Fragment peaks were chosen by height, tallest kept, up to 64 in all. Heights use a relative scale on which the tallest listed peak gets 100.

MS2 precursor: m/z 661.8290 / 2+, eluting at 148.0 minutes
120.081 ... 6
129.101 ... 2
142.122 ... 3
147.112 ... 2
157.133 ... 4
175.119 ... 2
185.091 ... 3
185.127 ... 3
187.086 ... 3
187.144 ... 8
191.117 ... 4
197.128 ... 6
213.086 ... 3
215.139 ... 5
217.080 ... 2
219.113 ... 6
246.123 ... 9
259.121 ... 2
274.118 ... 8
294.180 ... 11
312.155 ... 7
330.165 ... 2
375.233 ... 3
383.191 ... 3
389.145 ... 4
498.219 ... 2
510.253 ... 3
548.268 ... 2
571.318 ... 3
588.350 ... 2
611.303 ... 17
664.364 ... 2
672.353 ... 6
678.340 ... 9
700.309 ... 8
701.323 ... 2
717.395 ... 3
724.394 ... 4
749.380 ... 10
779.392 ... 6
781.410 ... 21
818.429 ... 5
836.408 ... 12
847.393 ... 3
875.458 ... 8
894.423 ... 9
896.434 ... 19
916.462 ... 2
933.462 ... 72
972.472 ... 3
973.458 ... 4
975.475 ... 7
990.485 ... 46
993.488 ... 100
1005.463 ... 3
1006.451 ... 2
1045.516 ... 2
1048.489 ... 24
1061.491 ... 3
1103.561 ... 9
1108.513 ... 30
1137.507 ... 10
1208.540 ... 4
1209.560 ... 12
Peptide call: LTDPDGITTDFK
Est. probability: 99%
Formula: C58H91N13O22
Monoisotopic mass: 1321.6402 Da
Error: +2.5 ppm
Intensity explained: 45%
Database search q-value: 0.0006
Neutral mass: 1321.643 Da
Interpreted peaks: 993.488 = y9+ | 1108.513 = y10+ | 781.410 = y7+ | 896.434 = y8+ | 611.303 = y5+ | 1209.560 = y11+ | 294.180 = y2+ | 187.144 = a2+ | 312.155 = b3-H2O+ | 975.475 = y9-H2O+ | 120.081 = imm. F | 197.128 = b2-H2O+ | 215.139 = b2+ | 510.253 = y4+ | 185.091 = internal-DP-CO | 213.086 = internal-DP | 383.191 = internal-PDGI | 330.165 = b3+ | 147.112 = y1+ | 217.080 = internal-TD | 129.101 = y1-H2O+

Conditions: The sample originates from Schaalia odontolytica. The study asks how association with the ultrasmall epibiont Saccharibacteria (TM7) changes its host bacterium Schaalia odontolytica XH001 and its ability to induce periodontal inflammation. Cell wall proteomes of XH001 cultures with and without the TM7 epibiont (5 biological replicates each) were compared by nanoLC-MS/MS. The sample: material: cell wall; medium: brain heart infusion (BHI) broth; time: 24 h growth; extract: mutanolysin-released cell wall proteins. Digested with trypsin. Measured on Orbitrap Fusion.